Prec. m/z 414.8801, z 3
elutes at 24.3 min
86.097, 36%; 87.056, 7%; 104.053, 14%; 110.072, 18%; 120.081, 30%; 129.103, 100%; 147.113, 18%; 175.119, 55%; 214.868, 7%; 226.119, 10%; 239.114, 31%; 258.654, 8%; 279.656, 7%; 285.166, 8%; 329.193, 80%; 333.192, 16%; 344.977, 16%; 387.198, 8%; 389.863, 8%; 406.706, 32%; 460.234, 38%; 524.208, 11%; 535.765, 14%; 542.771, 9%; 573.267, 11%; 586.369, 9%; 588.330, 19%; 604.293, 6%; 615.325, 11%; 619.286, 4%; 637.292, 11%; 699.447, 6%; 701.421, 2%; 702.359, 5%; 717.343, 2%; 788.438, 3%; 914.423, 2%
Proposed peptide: THTDSIKMPGR 0.99
Modified residues: none
Molecular formula: C51H87N17O17S
Monoisotopic mass: 1241.6187 Da
Matched intensity: 47%
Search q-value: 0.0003
Peak annotations:
mz,ion
86.097,imm. L/I
104.053,imm. M
110.072,imm. H
175.119,y1
239.114,b2
329.193,y3
460.234,y4
524.208,b5-18
588.330,y5
637.292,b6-18
788.438,y7

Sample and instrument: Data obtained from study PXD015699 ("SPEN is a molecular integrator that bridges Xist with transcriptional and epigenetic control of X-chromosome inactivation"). The sample derives from Mus musculus. The sample: material: nuclear extract; extract: GFP-trap immunoprecipitate. The digestion used trypsin. Note that the data were acquired on Q Exactive HF-X with HCD fragmentation.